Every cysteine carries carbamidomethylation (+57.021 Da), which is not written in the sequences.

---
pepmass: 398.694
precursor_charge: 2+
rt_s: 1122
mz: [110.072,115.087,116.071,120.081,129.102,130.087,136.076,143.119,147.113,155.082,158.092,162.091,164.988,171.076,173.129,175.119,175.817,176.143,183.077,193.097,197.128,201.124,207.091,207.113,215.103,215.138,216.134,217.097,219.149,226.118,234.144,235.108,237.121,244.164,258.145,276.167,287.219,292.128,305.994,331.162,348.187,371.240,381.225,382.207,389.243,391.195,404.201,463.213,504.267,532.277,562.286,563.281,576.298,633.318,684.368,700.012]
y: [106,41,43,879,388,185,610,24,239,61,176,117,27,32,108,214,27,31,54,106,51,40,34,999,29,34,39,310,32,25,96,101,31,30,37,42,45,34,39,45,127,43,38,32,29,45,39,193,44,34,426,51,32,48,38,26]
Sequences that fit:
  SFVDNSK [99%]
Chemical formula: C34H53N9O13
Calculated mass: 795.3763 Da
Matched intensity: 60%
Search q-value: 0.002
From protein: DNA topoisomerase 3 (topB2, Q185E5)
Protein's organism: Clostridioides difficile
Order taken from the database: S1-F2
Annotated peaks:
m/z 120.081: imm F
m/z 129.102: y1-H2O
m/z 130.087: y1-NH3
m/z 147.113: y1
m/z 207.113: a2
m/z 215.103: VD internal
m/z 216.134: y2-H2O
m/z 217.097: b2-H2O
m/z 234.144: y2
m/z 235.108: b2
m/z 331.162: y3-NH3
m/z 348.187: y3
m/z 463.213: y4
m/z 562.286: y5

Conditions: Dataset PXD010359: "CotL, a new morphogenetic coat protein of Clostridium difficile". Sample source (organism): Clostridioides difficile 630. Sample details: strain: 630; material: spores; extract: total spore proteins, urea 8 M. The peptides result from digestion with trypsin. Fragmentation: HCD; instrument: Q Exactive HF.